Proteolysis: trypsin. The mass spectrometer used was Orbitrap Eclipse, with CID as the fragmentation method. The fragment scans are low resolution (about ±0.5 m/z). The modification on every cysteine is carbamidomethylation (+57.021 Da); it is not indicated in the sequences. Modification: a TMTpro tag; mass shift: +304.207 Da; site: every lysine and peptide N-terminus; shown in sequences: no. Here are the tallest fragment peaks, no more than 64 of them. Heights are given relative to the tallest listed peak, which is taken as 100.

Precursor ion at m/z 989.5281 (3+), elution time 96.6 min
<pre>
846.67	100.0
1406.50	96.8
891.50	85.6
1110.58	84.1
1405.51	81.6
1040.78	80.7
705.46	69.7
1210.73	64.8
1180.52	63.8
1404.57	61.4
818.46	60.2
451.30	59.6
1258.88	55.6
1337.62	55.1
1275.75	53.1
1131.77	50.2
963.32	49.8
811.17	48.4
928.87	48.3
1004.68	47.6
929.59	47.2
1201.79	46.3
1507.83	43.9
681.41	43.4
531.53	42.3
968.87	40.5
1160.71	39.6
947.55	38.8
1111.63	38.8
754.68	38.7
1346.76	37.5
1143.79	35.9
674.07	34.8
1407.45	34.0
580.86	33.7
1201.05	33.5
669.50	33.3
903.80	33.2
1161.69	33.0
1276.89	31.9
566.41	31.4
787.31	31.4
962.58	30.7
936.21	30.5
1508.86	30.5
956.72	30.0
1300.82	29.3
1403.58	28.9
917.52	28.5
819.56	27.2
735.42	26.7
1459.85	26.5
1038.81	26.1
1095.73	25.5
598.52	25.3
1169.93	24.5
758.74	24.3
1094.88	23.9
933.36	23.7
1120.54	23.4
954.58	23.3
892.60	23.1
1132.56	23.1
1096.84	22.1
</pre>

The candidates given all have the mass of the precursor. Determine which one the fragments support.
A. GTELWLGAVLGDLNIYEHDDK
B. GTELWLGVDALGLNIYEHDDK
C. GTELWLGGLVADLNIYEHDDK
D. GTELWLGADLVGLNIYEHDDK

Which one? B, GTELWLGVDALGLNIYEHDDK.

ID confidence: 99%
Ion assignments:
- y1, 451.30
- y2, 566.41
- y3, 681.41
- y4, 818.46
- y5, 947.55
- y6, 1110.58
- y8, 1337.62
- y8^2, 669.50
- y10, 1507.83
- y10^2, 754.68
- y11^2, 811.17
- y12^2, 846.67
- y13^2, 903.80
- y16^2, 1038.81
- y17^2, 1131.77
- b4, 705.46
- b5, 891.50
- b6, 1004.68
- b8, 1160.71
- b9, 1275.75
- b10, 1346.76
- b10^2, 674.07
- b11, 1459.85
- b12^2, 758.74
- b18^2, 1143.79
- b19^2, 1201.05
- b20^2, 1258.88
- y4 iso1, 819.56
- b5 iso1, 892.60
- y6 iso1, 1111.63
- b8 iso1, 1161.69
- b9 iso1, 1276.89
- y10 iso1, 1508.86